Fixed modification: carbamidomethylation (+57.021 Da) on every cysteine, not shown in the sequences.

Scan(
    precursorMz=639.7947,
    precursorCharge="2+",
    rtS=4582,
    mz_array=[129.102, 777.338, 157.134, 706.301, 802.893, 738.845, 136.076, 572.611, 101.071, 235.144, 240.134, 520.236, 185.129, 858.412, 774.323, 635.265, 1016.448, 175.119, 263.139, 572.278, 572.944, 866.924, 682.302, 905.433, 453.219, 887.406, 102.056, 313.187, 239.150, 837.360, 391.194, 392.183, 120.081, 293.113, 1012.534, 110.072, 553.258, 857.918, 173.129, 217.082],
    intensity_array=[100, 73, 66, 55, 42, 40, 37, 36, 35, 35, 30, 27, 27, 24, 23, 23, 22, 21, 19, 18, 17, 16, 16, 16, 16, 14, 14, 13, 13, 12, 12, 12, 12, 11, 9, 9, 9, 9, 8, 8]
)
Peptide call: VYEIYEFCR
Posterior probability: 99%
Modifications: only the fixed ones
Share of listed intensity explained: 21%
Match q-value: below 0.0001
Protein match: Ubiquitin-protein ligase E3A (Ube3a, O08759)
Organism: Mus musculus
Neutral mass: 1277.575 Da
Residues whose order the peaks leave open: V1-Y2, Y5-C8
Assignments: 102.056 = Imm-E; 120.081 = Imm-F; 136.076 = Imm-Y; 175.119 = y1; 235.144 = a2; 263.139 = b2; 392.183 = b3; 774.323 = y5; 887.406 = y6; 1016.448 = y7

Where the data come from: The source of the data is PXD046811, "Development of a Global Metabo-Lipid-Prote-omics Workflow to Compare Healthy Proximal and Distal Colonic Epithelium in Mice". organism=Mus musculus. Sample details: genotype: wild type; health: healthy. Digestion: trypsin. Recorded with HCD fragmentation (instrument: Q Exactive HF-X).